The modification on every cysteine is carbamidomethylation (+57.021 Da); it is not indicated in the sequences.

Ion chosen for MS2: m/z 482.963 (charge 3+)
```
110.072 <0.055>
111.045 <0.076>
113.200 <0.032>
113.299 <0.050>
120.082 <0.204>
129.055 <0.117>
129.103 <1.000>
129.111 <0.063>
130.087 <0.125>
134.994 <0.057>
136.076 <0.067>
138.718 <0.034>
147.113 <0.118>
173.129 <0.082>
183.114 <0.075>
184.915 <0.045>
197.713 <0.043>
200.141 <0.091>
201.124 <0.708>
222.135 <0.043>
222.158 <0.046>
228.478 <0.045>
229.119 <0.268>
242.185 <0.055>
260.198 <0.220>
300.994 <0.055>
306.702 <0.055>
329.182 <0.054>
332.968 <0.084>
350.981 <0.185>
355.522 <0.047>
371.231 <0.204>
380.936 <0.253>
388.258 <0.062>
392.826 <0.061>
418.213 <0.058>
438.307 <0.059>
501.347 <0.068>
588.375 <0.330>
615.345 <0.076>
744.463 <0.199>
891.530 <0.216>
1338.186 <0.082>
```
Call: VEAKKFGVSIQLK [very high]
Modified residues: none | Chemical formula: C67H115N17O18 | Calculated monoisotopic mass: 1445.8606 Da | Share of listed intensity explained: 67% | Bond coverage: 8 of 12
Peak identities: {"y1": 147.113, "y2": 260.198, "y3": 388.258, "y4": 501.347, "y5": 588.375, "y7": 744.463, "y8": 891.530, "b2": 229.119, "y1-H2O": 129.103, "y1-NH3": 130.087, "y2-H2O": 242.185, "y3-NH3": 371.231, "a2": 201.124, "int(AK)": 200.141, "int(EAK)": 329.182, "F immonium": 120.082}

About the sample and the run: This one is from Homo sapiens. The enzyme used for digestion was trypsin. The peptide ions were fragmented by HCD.